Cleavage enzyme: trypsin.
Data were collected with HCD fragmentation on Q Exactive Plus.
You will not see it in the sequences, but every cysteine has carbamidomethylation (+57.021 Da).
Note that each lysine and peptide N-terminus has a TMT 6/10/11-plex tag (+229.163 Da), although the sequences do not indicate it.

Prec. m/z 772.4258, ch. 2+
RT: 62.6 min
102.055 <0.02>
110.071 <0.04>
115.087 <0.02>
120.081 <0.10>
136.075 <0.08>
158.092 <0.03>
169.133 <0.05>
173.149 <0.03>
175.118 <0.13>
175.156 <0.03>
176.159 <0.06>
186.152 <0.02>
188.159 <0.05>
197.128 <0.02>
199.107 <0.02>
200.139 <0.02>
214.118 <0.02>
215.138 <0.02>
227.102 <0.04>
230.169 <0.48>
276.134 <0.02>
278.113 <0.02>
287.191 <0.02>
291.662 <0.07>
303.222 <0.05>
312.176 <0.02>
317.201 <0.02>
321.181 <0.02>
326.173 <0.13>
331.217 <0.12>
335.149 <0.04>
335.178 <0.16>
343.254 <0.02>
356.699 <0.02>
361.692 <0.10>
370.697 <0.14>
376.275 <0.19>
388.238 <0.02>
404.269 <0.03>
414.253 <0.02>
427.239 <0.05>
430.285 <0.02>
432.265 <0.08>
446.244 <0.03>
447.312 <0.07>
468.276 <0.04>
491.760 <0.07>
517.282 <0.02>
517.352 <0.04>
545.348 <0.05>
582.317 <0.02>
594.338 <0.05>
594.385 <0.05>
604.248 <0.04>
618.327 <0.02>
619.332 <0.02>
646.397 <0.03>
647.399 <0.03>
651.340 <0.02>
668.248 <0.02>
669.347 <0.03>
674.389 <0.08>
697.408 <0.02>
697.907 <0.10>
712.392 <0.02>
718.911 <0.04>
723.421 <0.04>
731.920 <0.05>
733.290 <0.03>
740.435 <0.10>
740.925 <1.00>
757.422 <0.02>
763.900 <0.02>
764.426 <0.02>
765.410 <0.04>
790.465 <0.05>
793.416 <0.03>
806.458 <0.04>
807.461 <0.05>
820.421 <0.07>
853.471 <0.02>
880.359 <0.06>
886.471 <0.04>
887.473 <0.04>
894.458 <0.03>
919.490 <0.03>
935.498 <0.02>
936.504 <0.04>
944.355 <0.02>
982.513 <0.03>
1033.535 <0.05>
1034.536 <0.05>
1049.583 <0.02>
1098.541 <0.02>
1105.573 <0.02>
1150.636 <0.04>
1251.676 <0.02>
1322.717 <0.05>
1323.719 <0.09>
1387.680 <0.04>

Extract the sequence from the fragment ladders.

Neutral precursor mass: 1542.837 Da, from m/z 772.4258 at charge 2+.

y series, reading in from the C-terminus, initial value water plus a proton (19.018):
y1 376.275: +357.257 = K(+229.16)
y2 447.312: +71.037 = A
y3 594.385: +147.073 = F
y4 723.421: +129.036 = E
Last y -> MH+ (whole peptide): 820.42 = a gap (residues unknown)

Start at 1.007 (a proton) and follow the b series from the N-terminus:
b1 331.217: +330.210 = T with the terminal +229.16
b2 432.265: +101.048 = T
b3 545.348: +113.083 = L/I
b4 674.389: +129.041 = E

Joining the ladders at b 674.389 and y 723.421: 147.04 = M(+15.99)

The assignment is TTLEM[Oxidation]EFAK, and calculation gives its mass as 1542.837 Da. The masses do not tell L from I, so that choice is not read from the ladders.

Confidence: very high, 99%
Ions assigned: y1 (376.275); y2 (447.312); y3 (594.385); y4 (723.421); b1 (331.217); b2 (432.265); b3 (545.348); b4 (674.389); y2-NH3 (430.285); y5-CH4SO (806.458); y6-CH4SO (935.498); b2-H2O (414.253); b5-CH4SO (757.422); b6-CH4SO (886.471); b7-CH4SO (1033.535); a1 (303.222); a2 (404.269); a3 (517.352); a4 (646.397); imm E (102.055); imm F (120.081); intact tag (230.169); b6-CH4SO 13C (887.473); b7-CH4SO 13C (1034.536)